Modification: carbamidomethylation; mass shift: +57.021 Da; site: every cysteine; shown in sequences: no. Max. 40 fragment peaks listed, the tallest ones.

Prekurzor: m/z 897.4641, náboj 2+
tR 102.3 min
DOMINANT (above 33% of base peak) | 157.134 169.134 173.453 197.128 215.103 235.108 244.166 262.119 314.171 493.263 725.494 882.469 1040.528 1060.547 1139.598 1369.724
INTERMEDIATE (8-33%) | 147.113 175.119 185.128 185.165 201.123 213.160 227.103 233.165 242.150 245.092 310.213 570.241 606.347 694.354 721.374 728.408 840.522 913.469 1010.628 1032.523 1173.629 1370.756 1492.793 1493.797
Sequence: FNYPVIFDVTHSVQK
Est. probability: 75%
Not ruled out: another sequence or form (25%)
Fragment assignments: 147.113 [y1]; 913.469 [y8]; 1060.547 [y9]; 1173.629 [y10]; 1369.724 [y12]; 262.119 [b2]; 245.092 [b2-NH3]; 310.213 [internal PVI]

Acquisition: The biological source of the sample is Fusobacterium nucleatum subsp. nucleatum ATCC 23726. Proteins were cut into peptides with trypsin. MS/MS on Orbitrap Fusion, fragmentation by HCD.